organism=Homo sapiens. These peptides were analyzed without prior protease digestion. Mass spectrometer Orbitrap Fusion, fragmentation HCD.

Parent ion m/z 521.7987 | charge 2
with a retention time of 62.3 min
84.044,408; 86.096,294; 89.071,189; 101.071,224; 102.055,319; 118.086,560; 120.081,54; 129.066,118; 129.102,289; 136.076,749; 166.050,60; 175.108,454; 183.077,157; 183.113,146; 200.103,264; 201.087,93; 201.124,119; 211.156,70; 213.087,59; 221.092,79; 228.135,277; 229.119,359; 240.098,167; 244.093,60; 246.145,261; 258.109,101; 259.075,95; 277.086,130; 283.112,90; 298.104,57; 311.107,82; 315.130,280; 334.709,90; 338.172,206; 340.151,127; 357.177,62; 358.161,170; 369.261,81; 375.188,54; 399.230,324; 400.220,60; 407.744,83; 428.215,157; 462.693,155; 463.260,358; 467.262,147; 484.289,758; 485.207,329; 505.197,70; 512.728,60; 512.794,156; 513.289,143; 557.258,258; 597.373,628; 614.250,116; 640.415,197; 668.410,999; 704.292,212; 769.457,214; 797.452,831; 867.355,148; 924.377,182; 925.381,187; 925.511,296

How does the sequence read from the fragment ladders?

At charge 2+, a precursor m/z of 521.7987 gives a neutral mass of 1041.583 Da.

From a start of water plus a proton (19.018), the y ions read from the C-terminal end:
y1 118.086: +99.068 = V
y2 246.145: +128.059 = Q
y3 375.188: +129.043 = E
Remaining mass between the last y ion and MH+: 667.40 = residues not identified by this step

b series, read from the N-terminus, beginning at a proton (1.007):
b ion 369.261: +368.254 = residues not identified by this step
b ion 484.289: +115.028 = D
b ion 597.373: +113.084 = L/I
b ion 668.410: +71.037 = A
b ion 797.452: +129.042 = E
b ion 925.511: +128.059 = Q
Interval from the last b ion to the full peptide (MH+ less H2O): 99.07 = V

Reading, N- to C-terminus: [368.254 Da]DLAEQV (unresolved stretches are given as masses). L is written for L/I.

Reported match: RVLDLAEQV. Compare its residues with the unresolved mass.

RVL accounts for the 368.254 gap (calc. 368.254).
The whole peptide comes to 1041.582 Da, against 1041.583 measured.

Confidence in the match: 0.99
Marked peaks: imm(E-H2O) 84.044 | imm(L/I) 86.096 | imm(Q) 101.071 | imm(E) 102.055 | y1 118.086 | int AE-H2O 183.077 | int AE 201.087 | y2-H2O 228.135 | y2-NH3 229.119 | int EQ-H2O 240.098 | y2 246.145 | int EQ 258.109 | b6++ 334.709 | y3-H2O 357.177 | y3-NH3 358.161 | b3 369.261 | y3 375.188 | b7++ 399.230 | y4-H2O 428.215 | b8++ 463.260 | b4-NH3 467.262 | b4 484.289 | p-H2O++ 512.794 | p-NH3++ 513.289 | b5 597.373 | a6 640.415 | b6 668.410 | a7 769.457 | b7 797.452 | b8 925.511
Apparently also in the isolation window: AQDLEM(ox)YGV, 2+, precursor 521.23. Ions: y2 175.108 | b2 200.103 | b3 315.130 | y3 338.172 | y4 485.207 | b5 557.258 | y5 614.250 | b6 704.292 | b7 867.355 | b8 924.377